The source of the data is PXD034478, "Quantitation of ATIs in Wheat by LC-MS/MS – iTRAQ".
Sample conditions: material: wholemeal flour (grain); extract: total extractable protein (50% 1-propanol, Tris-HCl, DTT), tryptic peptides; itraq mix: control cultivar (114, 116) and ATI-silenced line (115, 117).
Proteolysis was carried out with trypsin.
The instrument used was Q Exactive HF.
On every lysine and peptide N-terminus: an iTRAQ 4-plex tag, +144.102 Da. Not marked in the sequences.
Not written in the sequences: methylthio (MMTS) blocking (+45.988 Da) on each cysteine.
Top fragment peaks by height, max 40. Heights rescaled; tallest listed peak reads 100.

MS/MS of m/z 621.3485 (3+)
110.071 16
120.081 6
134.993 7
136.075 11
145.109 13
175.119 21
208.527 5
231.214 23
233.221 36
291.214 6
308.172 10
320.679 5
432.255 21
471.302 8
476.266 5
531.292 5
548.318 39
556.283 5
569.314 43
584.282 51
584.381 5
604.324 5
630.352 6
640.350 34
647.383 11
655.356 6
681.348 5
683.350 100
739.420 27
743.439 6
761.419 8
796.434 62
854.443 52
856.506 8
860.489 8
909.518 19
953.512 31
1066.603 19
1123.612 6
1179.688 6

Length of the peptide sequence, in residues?
The peptide has 15 residues.

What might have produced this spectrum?
YFEVILVDVAHSAVR (99%)

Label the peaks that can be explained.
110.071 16 imm(H)
120.081 6 imm(F)
134.993 7 unknown
136.075 11 imm(Y)
145.109 13 intact tag
175.119 21 y1
208.527 5 unknown
231.214 23 unknown
233.221 36 unknown
291.214 6 unknown
308.172 10 b1
320.679 5 y6²⁺
432.255 21 y4
471.302 8 unknown
476.266 5 unknown
531.292 5 unknown
548.318 39 unknown
556.283 5 a3
569.314 43 y5
584.282 51 b3
584.381 5 unknown
604.324 5 unknown
630.352 6 unknown
640.350 34 y6
647.383 11 unknown
655.356 6 a4
681.348 5 unknown
683.350 100 b4
739.420 27 y7
743.439 6 unknown
761.419 8 unknown
796.434 62 b5
854.443 52 y8
856.506 8 unknown
860.489 8 unknown
909.518 19 b6
953.512 31 y9
1066.603 19 y10
1123.612 6 b8
1179.688 6 y11

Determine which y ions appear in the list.
y1, y4, y5, y6, y7, y8, y9, y10 and y11.

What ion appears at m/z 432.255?
The ion observed at m/z 432.255 is y4. It represents the last 4 residues (SAVR), charge 1+.

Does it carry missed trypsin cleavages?
Zero missed sites.